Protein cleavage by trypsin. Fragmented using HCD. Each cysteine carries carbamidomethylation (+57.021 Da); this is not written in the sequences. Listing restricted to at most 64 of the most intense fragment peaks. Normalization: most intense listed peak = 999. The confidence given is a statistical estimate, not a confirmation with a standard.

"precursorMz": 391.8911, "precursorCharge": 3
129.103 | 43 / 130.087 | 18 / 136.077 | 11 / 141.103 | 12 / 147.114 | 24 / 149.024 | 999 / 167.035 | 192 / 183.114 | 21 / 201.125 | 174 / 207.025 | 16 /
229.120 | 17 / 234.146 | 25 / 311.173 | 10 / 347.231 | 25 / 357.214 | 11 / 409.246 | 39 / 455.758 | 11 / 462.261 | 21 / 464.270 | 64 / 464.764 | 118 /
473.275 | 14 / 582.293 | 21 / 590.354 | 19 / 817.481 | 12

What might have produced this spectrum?
* DLQGGIKDLSK, 0.99

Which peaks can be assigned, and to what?
129.103 [y1-H2O] | 130.087 [y1-NH3] | 147.114 [y1] | 201.125 [a2] | 229.120 [b2] | 234.146 [y2] | 347.231 [y3] | 357.214 [internal-IKD] | 409.246 [y8²⁺] | 462.261 [y4] | 464.270 [y9-H2O²⁺] | 464.764 [y9-NH3²⁺] | 473.275 [y9²⁺] | 590.354 [y5] | 817.481 [y8]

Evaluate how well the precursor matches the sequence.
Theoretical m/z 391.8873; mass error +9.7 ppm.

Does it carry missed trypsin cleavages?
Count: 1. Location: after K7.